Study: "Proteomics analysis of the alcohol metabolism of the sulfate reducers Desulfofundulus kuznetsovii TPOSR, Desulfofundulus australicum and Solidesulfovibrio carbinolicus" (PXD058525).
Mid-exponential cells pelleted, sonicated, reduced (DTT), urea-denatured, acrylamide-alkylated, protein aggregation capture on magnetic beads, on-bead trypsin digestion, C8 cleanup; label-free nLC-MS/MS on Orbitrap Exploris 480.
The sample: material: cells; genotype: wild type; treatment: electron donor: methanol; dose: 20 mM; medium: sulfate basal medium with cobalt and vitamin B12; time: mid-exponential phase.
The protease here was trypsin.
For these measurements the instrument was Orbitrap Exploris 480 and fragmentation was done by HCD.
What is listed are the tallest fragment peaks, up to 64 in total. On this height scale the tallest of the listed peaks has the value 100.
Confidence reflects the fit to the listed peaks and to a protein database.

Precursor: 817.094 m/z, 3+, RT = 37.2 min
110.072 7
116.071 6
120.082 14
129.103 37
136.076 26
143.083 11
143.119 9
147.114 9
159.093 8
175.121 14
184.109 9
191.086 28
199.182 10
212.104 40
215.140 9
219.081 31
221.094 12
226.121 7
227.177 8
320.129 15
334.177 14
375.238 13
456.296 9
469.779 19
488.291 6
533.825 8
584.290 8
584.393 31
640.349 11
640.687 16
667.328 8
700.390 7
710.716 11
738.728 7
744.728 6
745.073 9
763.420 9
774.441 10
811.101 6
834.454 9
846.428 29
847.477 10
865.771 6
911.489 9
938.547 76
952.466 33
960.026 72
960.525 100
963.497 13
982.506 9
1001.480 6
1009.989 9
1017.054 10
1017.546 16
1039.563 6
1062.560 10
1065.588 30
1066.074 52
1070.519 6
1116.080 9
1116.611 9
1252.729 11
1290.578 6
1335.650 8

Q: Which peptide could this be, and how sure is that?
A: SMTPNPGAFFFWKPAADKPALR
Reliability: 99%

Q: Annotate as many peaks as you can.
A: 175.121 [y(1)] | 456.296 [y(4)] | 584.393 [y(5)] | 938.547 [y(9)] | 469.779 [y(9)^2] | 533.825 [y(10)^2] | 1252.729 [y(11)] | 700.390 [y(12)^2] | 847.477 [y(14)^2] | 911.489 [y(16)^2] | 960.026 [y(17)^2] | 1017.054 [y(18)^2] | 1065.588 [y(19)^2] | 710.716 [y(19)^3] | 1116.080 [y(20)^2] | 219.081 [b(2)] | 320.129 [b(3)] | 191.086 [a(2)] | 811.101 [precursor-18^3] | 226.121 [internal PGA] | 584.290 [internal PNPGAF] | 667.328 [internal PGAFFF] | 120.082 [Imm-F] | 159.093 [Imm-W] | 960.525 [y(17)^2 isotope]